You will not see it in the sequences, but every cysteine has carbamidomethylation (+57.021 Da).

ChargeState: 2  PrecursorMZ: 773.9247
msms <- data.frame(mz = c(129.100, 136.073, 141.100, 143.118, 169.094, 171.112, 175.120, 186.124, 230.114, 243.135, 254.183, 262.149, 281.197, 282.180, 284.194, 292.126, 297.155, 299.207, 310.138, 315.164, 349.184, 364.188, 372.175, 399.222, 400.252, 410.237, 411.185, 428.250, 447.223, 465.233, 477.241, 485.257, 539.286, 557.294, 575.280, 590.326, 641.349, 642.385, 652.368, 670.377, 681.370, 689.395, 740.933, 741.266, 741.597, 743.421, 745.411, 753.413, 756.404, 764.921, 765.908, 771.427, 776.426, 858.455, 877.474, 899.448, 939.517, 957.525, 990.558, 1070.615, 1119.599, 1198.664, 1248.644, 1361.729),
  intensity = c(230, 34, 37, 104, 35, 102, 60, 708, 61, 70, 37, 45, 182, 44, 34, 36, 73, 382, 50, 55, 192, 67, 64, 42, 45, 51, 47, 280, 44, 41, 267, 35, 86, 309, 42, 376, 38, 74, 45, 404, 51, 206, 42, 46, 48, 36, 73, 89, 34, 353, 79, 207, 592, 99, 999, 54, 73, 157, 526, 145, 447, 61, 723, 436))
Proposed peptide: GKIEELTSVIQSSR
ID confidence: 99%
Modifications: none; Formula: C65H115N19O24; Monoisotopic mass: 1545.8362 Da; Error: -0.9 ppm; Bonds covered: 13 of 13; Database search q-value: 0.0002; Measured neutral mass: 1545.835 Da; Residues the ladder does not order: none
Assignments:
ion	m/z
y(1)	175.12
b(2)	186.12
int IE	243.14
y(2)	262.15
b(3)-H2O	281.20
b(3)-NH3	282.18
b(3)	299.21
y(3)	349.18
int IEE	372.18
b(4)-H2O	410.24
b(4)	428.25
y(4)	477.24
int IEEL	485.26
b(5)-H2O	539.29
b(5)	557.29
y(5)	590.33
a(6)	642.39
b(6)-H2O	652.37
b(6)	670.38
y(12)++	681.37
y(6)	689.40
y(13)++	745.41
b(7)-H2O	753.41
parent-H2O++	764.92
b(7)	771.43
y(7)	776.43
b(8)	858.46
y(8)	877.47
b(9)-H2O	939.52
b(9)	957.53
y(9)	990.56
b(10)	1070.62
y(10)	1119.60
b(11)	1198.66
y(11)	1248.64
y(12)	1361.73

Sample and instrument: Sample source (organism): Schizosaccharomyces pombe. Experimental condition: strain: h- cwf28-TAP::KanMX4; genotype: Cwf28 C-terminally TAP-tagged; material: tandem affinity purification eluate from cells; treatment: bait: Cwf28-TAP; medium: YE + 5S, 32 °C; extract: tandem affinity purification, tryptic digest. Proteolytic enzyme: trypsin. Acquisition details: instrument LTQ Orbitrap Elite, fragmentation HCD.